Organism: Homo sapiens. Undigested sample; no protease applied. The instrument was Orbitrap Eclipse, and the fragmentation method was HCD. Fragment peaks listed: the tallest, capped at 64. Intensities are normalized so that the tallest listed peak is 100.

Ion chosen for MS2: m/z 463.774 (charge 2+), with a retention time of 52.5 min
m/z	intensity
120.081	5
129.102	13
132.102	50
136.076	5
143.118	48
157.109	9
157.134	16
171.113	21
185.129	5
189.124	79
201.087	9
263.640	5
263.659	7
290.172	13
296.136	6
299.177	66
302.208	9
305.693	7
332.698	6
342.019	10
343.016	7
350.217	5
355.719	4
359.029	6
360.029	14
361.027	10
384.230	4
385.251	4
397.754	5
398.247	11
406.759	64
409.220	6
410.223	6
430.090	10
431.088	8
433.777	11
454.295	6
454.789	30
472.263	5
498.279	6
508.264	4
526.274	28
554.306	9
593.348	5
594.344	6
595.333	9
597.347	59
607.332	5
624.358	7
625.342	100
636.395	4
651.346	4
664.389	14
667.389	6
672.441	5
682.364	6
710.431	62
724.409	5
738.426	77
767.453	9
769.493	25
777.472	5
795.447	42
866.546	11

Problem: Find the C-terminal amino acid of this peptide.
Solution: Leucine or isoleucine (L/I)

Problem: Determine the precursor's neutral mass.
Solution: 925.533 Da, the result of (m/z minus 1.00728) times 2.

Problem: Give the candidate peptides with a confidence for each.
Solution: {"APRNSVLGL": 0.99}

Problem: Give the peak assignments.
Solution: 132.10 y1+; 171.11 y2-H2O+; 189.12 y2+; 263.64 b5++; 302.21 y3+; 498.28 a5+; 508.26 b5-H2O+; 526.27 b5+; 554.31 internal-PRNSV; 597.35 a6+; 607.33 b6-H2O+; 625.34 b6+; 667.39 internal-PRNSVL; 710.43 a7+; 738.43 b7+; 767.45 a8+; 795.45 b8+

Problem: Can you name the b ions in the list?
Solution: b5, b6, b7 and b8.